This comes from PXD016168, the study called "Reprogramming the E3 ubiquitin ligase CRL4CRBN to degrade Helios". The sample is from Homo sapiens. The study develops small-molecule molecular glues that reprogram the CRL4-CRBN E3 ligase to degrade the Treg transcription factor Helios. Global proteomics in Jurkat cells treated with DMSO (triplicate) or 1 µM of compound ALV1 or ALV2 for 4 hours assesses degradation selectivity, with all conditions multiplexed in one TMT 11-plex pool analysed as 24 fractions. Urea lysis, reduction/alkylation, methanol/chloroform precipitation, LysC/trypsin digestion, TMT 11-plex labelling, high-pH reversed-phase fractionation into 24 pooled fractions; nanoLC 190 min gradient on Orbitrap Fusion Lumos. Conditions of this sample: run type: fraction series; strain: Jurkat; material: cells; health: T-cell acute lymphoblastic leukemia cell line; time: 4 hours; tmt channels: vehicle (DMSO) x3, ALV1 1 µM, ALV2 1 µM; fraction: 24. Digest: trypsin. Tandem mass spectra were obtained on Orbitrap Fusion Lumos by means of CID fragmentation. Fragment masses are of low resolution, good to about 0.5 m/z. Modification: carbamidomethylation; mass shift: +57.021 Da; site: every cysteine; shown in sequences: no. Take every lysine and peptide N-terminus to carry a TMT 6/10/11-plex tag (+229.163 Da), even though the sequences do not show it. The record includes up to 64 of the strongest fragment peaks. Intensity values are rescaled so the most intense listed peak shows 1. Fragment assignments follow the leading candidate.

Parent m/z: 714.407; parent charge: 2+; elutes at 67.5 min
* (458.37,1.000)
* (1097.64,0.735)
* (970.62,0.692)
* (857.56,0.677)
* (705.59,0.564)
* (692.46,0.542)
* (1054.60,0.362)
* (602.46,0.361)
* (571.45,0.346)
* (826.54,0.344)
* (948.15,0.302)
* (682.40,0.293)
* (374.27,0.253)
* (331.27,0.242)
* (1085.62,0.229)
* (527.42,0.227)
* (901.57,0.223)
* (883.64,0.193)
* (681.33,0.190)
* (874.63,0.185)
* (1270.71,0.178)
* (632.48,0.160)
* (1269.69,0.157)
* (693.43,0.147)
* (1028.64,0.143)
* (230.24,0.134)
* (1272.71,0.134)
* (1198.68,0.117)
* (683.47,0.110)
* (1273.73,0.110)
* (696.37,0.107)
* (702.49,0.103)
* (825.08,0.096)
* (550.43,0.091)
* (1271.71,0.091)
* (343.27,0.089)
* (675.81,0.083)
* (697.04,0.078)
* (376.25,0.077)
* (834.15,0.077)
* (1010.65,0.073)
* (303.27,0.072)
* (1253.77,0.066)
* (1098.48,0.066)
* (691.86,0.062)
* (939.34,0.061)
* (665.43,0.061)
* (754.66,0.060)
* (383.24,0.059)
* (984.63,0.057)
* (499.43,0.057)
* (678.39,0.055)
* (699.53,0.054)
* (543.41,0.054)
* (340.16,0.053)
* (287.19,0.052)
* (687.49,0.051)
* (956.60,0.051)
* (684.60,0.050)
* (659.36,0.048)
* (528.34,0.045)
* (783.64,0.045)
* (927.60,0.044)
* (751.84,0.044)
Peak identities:
- y2, 303.27
- y5, 602.46
- y6, 659.36
- y8, 857.56
- y9, 970.62
- y10, 1085.62
- b1, 343.27
- b2, 458.37
- b3, 571.45
- b6, 826.54
- b7, 927.60
- b8, 1028.64
- b10, 1253.77
- y3-NH3, 383.24
- b8-H2O, 1010.65
- parent-H2O²⁺, 705.59
Possible identities: {"LDIPTGTTPQR": "very high"}
Mods: only the fixed ones | Matched intensity: 42% | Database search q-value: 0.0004 | From protein: Kinesin-like protein KIF11 (KIF11, P52732) | Protein's organism: Homo sapiens | Stretches of unproven order: P4-T5